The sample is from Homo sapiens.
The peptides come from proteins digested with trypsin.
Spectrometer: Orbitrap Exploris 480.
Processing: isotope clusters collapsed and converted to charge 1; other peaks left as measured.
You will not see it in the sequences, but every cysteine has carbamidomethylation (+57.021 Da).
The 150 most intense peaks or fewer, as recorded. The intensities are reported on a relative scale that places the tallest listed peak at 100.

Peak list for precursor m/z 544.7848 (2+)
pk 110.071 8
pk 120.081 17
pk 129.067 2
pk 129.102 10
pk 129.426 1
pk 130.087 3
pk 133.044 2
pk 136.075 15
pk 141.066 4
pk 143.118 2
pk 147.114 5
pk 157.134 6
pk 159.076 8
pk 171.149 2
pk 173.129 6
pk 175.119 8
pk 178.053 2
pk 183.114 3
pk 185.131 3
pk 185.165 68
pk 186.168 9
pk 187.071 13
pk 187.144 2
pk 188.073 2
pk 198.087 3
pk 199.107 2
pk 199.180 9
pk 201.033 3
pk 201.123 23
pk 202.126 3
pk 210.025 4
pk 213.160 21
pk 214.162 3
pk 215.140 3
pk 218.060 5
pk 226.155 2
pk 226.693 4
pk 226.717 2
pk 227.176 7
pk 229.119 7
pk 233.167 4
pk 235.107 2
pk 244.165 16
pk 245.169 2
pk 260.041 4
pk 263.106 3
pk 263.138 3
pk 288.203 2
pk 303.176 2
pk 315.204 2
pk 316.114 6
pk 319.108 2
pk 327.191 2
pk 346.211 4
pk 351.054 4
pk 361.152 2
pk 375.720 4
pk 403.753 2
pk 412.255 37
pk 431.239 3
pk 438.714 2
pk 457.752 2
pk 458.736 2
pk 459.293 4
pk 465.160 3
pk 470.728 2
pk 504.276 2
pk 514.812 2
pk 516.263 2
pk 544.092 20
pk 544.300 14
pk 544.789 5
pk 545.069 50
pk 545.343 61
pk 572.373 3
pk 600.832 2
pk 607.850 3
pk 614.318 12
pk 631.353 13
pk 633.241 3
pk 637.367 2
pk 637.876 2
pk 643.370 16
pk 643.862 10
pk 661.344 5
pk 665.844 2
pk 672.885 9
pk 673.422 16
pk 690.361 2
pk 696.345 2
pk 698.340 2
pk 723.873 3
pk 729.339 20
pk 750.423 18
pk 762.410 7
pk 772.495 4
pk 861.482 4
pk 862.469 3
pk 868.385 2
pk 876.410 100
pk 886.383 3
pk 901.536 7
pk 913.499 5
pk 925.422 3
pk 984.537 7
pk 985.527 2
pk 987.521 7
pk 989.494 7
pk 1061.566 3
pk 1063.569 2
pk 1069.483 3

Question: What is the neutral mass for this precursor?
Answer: The m/z less the proton mass (1.00728), all multiplied by 2, is 1087.555 Da.

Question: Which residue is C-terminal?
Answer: The residue is lysine (K).

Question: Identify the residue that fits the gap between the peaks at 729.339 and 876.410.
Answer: The spacing of 147.071 matches phenylalanine (F), whose residue mass is 147.068.

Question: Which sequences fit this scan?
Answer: VIFDSDPAPK, 99%

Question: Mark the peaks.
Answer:
147.114,y1
244.165,y2
315.204,y3
412.255,y4
614.318,y6
729.339,y7
876.410,y8
438.714,y8 2+
989.494,y9
213.160,b2
129.102,y1-H2O
130.087,y1-NH3
226.155,y2-H2O
185.165,a2
465.160,int. FDSD
120.081,F immonium
186.168,a2 isotope
214.162,b2 isotope
245.169,y2 isotope

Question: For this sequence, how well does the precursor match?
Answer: Error in ppm: +0.1 (calculated m/z 544.7848).